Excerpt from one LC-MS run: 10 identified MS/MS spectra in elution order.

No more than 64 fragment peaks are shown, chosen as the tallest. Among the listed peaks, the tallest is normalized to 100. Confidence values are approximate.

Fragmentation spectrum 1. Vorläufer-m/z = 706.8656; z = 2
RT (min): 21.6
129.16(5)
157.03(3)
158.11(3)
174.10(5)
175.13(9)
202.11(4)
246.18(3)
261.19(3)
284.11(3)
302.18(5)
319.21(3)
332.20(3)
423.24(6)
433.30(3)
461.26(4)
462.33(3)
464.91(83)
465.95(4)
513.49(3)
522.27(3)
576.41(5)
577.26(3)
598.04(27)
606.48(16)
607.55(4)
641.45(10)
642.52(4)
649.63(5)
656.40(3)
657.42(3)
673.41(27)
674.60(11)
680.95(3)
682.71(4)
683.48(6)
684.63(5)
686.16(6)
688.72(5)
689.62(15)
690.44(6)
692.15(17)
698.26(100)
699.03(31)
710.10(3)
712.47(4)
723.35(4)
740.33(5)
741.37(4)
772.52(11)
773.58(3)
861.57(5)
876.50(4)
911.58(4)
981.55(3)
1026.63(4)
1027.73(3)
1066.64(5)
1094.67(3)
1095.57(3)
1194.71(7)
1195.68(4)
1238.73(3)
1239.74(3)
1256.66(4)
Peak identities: y1-NH3 (158.11) | a2 (174.10) | y1 (175.13) | b2 (202.11) | y3-NH3 (302.18) | y3 (319.21) | y9^2+ (464.91) | y6 (576.41) | y12^2+ (606.48) | b6 (641.45) | b6 iso1 (642.52) | y7-NH3 (656.40) | y7 (673.41) | y7 iso1 (674.60) | precursor-H2O^2+ (698.26) | a7 (712.47) | b7-NH3 (723.35) | b7 (740.33) | y8 (772.52) | y8 iso1 (773.58) | b9-H2O (876.50) | y9-NH3 (911.58) | b10 (981.55) | y10-NH3 (1026.63) | y10-NH3 iso1 (1027.73) | a11 (1066.64) | b11 (1094.67) | b11 iso1 (1095.57) | y12-NH3 (1194.71) | y12-NH3 iso1 (1195.68) | b13 (1238.73)
Rank 1: NSPADRVPGSISGR
Certainty: 99%

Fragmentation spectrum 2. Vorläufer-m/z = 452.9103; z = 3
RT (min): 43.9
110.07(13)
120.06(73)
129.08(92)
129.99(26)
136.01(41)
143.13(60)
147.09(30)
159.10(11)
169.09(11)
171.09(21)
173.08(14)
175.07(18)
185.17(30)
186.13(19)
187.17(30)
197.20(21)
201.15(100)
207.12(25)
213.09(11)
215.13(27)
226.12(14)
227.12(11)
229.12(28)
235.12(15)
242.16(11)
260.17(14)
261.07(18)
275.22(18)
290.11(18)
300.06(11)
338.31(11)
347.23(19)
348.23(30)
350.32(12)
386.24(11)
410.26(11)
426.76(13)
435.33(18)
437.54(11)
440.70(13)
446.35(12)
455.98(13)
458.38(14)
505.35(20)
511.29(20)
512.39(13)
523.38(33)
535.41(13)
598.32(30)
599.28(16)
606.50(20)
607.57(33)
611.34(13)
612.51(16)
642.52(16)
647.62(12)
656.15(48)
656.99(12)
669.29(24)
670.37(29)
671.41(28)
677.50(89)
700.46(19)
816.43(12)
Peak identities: Imm-F (120.06) | y1-H2O (129.08) | Imm-Y (136.01) | y1 (147.09) | y2 (261.07) | y3 (348.23) | b4-H2O or y11^3+ (410.26) | b9^2+ (505.35) | y4 (511.29) | b5-H2O (523.38) | y5 (598.32) | y5 iso1 (599.28) | y6 (669.29) | y7 (816.43)
Rank 1: EIGKLFASYSNK
Certainty: 98%

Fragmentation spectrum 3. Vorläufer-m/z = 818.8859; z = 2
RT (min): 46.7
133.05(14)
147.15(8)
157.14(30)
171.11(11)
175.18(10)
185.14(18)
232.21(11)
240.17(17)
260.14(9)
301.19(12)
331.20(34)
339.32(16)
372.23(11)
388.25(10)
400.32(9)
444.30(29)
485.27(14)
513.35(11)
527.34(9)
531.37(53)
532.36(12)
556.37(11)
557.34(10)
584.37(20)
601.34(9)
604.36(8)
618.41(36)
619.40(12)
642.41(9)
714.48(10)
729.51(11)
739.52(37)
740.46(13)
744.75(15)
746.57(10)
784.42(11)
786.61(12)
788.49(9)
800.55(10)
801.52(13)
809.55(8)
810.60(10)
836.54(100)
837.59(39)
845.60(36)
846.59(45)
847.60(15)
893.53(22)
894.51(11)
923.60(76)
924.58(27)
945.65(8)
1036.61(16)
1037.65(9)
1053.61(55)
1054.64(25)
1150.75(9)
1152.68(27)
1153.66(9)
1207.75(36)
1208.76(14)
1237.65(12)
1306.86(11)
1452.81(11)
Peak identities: y1 (147.15) | a2 (157.14) | b2 (185.14) | b4-H2O (339.32) | b5 (485.27) | y5-H2O (513.35) | y9^2+ (527.34) | y5 (531.37) | y5 iso1 (532.36) | a6 (556.37) | b6 (584.37) | y6-NH3 (601.34) | y6 (618.41) | y6 iso1 (619.40) | y7 (746.57) | y8 (893.53) | y8 iso1 (894.51) | y9 (1053.61) | y9 iso1 (1054.64) | y10 (1152.68) | y10 iso1 (1153.66) | y13 (1452.81)
Rank 1: AIGDQVC(cam)FQSPGTEK
Certainty: 99%

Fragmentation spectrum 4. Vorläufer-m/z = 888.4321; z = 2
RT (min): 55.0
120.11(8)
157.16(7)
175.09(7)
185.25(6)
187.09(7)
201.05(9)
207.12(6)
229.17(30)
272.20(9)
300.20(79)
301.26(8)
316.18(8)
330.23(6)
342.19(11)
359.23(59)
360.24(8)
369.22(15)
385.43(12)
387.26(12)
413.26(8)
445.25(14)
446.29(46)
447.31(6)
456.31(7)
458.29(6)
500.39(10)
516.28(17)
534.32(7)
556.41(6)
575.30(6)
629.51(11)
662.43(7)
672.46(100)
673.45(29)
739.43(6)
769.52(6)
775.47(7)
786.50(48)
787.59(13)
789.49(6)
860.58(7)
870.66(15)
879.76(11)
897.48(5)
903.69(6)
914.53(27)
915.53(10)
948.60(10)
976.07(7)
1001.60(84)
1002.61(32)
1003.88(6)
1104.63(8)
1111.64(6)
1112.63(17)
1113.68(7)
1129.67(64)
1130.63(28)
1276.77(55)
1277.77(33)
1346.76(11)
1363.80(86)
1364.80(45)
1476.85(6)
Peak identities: Imm-F (120.11) | y1-H2O (157.16) | y1 (175.09) | a2 (201.05) | b2 (229.17) | a3 (272.20) | b3 (300.20) | y3-NH3 (342.19) | y3 (359.23) | y3 iso1 (360.24) | a4 (385.43) | b4 (413.26) | y4 (446.29) | y4 iso1 (447.31) | b5 (500.39) | y10-H2O^2+ (556.41) | y5 (575.30) | b6-H2O (629.51) | y6 (672.46) | y6 iso1 (673.45) | y7-NH3 (769.52) | b7 (775.47) | y7 (786.50) | y7 iso1 (787.59) | precursor-H2O^2+ (879.76) | y8-NH3 (897.48) | y8 (914.53) | y8 iso1 (915.53) | y9 (1001.60) | y9 iso1 (1002.61) | b10 (1104.63) | y10-H2O (1111.64) | y10-NH3 (1112.63) | y10-NH3 iso1 (1113.68) | y10 (1129.67) | y10 iso1 (1130.63) | y11 (1276.77) | y11 iso1 (1277.77) | y12-NH3 (1346.76) | y12 (1363.80) | y12 iso1 (1364.80) | y13 (1476.85)
Rank 1: LDALSFQSQNPESPSR
Certainty: 99%

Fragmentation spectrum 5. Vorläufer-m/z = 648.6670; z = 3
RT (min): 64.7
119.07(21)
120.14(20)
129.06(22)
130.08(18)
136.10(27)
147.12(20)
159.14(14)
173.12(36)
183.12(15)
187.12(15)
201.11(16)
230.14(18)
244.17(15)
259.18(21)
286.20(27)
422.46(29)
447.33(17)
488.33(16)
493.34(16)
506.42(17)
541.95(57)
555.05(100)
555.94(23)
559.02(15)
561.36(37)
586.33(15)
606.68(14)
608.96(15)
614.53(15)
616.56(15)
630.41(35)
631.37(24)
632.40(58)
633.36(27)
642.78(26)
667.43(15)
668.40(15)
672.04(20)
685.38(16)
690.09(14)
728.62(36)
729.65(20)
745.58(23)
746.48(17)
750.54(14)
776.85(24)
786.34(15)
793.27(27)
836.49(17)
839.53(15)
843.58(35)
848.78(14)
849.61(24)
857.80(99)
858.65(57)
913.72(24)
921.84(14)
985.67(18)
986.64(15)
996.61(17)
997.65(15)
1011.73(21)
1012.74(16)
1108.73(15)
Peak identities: Imm-Y (136.10) | y1 (147.12) | b3 (259.18) | y8^2+ (422.46) | b5-NH3 (488.33) | y10^2+ (506.42) | y11^2+ (555.05) | precursor-H2O^3+ (642.78) | b8 (836.49) | y8 or y16^2+ (843.58) | y10 (1011.73) | y10 iso1 (1012.74) | y11 (1108.73)
Rank 1: SGNVFYPAPPAPTGQAELK
Certainty: 90%

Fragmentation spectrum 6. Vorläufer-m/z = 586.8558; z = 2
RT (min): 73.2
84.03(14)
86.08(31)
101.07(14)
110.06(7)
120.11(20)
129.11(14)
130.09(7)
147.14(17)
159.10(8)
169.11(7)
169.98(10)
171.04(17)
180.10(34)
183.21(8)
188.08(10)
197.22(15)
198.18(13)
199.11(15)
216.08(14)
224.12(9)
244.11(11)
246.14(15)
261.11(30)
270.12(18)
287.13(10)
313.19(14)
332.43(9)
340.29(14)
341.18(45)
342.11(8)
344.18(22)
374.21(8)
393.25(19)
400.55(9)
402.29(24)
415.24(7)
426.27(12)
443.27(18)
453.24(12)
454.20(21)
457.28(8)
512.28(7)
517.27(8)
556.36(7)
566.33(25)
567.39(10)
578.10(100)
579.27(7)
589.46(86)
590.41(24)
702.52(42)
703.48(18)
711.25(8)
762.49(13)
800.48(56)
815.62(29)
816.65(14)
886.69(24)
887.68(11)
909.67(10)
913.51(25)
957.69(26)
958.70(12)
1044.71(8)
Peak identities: Imm-L/I (86.08) | a1 (101.07) | Imm-F (120.11) | y1-H2O (129.11) | y1 (147.14) | a2 (188.08) | b2-NH3 (199.11) | b2 (216.08) | y2 (246.14) | b3-NH3 (270.12) | b3 (287.13) | b4-H2O (340.29) | b4-NH3 (341.18) | y3 (393.25) | b5-H2O (453.24) | b5-NH3 (454.20) | a6 (556.36) | b6-H2O (566.33) | precursor-H2O^2+ (578.10) | y5 (589.46) | y5 iso1 (590.41) | y6 (702.52) | y6 iso1 (703.48) | b8-H2O (762.49) | y7 (815.62) | y7 iso1 (816.65) | y8 (886.69) | y8 iso1 (887.68) | b9-H2O (909.67) | y9 (957.69) | y9 iso1 (958.70) | y10 (1044.71)
Rank 1: QSAALLPVFVK
Certainty: 99%

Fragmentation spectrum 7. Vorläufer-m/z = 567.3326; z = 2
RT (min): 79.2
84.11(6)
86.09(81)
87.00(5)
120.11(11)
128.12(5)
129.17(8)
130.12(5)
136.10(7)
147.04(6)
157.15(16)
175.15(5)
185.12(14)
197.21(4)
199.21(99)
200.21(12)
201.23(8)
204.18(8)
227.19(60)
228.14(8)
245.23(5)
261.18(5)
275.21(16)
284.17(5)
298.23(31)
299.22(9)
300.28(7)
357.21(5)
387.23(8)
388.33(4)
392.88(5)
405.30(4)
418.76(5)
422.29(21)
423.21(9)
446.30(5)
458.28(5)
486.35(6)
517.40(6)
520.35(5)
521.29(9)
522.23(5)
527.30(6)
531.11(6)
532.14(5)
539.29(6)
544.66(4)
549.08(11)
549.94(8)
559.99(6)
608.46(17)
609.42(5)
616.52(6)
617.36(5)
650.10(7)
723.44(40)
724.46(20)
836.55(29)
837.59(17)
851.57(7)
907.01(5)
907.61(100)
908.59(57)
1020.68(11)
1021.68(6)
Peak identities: Imm-F (120.11) | y1-H2O (129.17) | y1 (147.04) | a2 (199.21) | y2 (204.18) | b2 (227.19) | y5^2+ (261.18) | y3 (275.21) | b3 (298.23) | y4-NH3 (405.30) | y8^2+ (418.76) | y4 (422.29) | y5 (521.29) | y6 (608.46) | y6 iso1 (609.42) | y7 (723.44) | y7 iso1 (724.46) | y8 (836.55) | y8 iso1 (837.59) | y9 (907.61) | y9 iso1 (908.59) | y10 (1020.68) | y10 iso1 (1021.68)
Rank 1: LLALDSVFAGK
Certainty: 99%

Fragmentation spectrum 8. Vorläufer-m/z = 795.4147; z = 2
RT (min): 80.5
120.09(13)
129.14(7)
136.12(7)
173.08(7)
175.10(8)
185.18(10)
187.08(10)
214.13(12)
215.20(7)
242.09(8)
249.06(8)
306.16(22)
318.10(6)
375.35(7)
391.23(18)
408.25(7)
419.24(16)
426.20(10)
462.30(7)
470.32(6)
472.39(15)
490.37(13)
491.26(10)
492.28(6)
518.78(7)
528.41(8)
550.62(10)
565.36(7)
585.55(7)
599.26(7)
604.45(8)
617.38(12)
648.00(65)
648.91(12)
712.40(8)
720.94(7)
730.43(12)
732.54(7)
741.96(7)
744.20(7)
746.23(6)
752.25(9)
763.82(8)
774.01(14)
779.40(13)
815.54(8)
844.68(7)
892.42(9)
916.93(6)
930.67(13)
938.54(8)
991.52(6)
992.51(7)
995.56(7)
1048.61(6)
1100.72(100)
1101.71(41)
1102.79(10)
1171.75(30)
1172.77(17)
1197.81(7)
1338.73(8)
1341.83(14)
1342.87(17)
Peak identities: y1 (175.10) | b2 (249.06) | b3 (306.16) | y3 (375.35) | a4 (391.23) | b4 (419.24) | a5 (462.30) | b5-H2O (472.39) | b5 (490.37) | y5 (617.38) | y6 (732.54) | y10 (1100.72) | y10 iso1 (1101.71) | y11 (1171.75) | y11 iso1 (1172.77) | b12-H2O (1197.81) | y13 (1341.83)
Rank 1: TM(ox)GLAPSLADIESLR
Certainty: 99%

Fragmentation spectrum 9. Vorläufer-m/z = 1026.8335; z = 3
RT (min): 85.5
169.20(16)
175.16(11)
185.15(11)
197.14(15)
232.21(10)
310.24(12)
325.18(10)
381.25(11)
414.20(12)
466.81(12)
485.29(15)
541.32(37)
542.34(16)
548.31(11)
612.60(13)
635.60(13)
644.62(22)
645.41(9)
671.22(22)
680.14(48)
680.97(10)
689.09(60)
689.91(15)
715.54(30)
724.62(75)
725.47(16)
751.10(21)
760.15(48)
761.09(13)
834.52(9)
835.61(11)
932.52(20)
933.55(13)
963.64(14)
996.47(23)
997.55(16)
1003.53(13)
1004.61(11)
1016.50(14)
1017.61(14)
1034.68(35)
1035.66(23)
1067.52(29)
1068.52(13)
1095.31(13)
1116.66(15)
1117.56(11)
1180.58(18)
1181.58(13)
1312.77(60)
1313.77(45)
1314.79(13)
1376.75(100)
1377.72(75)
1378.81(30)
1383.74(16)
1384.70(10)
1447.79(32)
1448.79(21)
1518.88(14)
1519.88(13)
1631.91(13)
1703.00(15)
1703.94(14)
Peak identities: y1 (175.16) | y4 (548.31) | b14-H2O^2+ (680.14) | b14^2+ (689.09) | b15-H2O^2+ (715.54) | b15^2+ (724.62) | b16-H2O^2+ (751.10) | b16^2+ (760.15) | b8 (835.61) | b9 (963.64) | y7 (996.47) | y7 iso1 (997.55) | b10-NH3 (1017.61) | b10 (1034.68) | b10 iso1 (1035.66) | y8 (1067.52) | y8 iso1 (1068.52) | y9 (1180.58) | y9 iso1 (1181.58) | y11 (1376.75) | y11 iso1 (1377.72) | y12 (1447.79) | y12 iso1 (1448.79) | b16 (1518.88) | b16 iso1 (1519.88) | y14 or b17 (1631.91) | b18 or y15 (1703.00)
Rank 1: ETTPVHGLQAPSSAAAIAPVLAWM(ox)DEEDR
Certainty: 90%

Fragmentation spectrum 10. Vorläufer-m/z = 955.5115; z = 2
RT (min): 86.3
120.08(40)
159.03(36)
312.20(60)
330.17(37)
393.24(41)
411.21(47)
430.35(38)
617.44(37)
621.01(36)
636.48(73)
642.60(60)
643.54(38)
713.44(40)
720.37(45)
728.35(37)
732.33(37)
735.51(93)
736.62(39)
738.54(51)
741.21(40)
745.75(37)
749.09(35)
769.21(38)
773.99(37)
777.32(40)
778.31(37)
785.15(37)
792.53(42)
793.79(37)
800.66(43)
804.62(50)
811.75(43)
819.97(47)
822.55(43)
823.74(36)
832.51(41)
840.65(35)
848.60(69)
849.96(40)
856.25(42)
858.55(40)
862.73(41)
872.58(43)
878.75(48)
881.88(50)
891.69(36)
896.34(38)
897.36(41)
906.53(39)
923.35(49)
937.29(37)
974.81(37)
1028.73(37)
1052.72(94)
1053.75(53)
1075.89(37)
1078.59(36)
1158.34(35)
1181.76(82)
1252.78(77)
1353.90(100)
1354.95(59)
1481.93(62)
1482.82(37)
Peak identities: Imm-F (120.08) | b3 (330.17) | y6 (636.48) | y7 (735.51) | y7 iso1 (736.62) | y8 (848.60) | b8 (858.55) | y10 (1052.72) | y10 iso1 (1053.75) | y11 (1181.76) | y12 (1252.78) | y13 (1353.90) | y13 iso1 (1354.95) | y14 (1481.93) | y14 iso1 (1482.82)
Rank 1: ELSVQTAEGFIVTSSLTK
Certainty: 99%

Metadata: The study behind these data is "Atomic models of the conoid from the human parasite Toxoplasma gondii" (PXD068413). Material from Toxoplasma gondii was analysed. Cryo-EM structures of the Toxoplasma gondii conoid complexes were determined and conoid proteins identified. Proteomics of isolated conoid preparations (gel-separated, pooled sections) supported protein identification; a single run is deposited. Digestion: trypsin. The experiment used Orbitrap Eclipse as its mass spectrometer. Fragment tolerance: 0.5 m/z.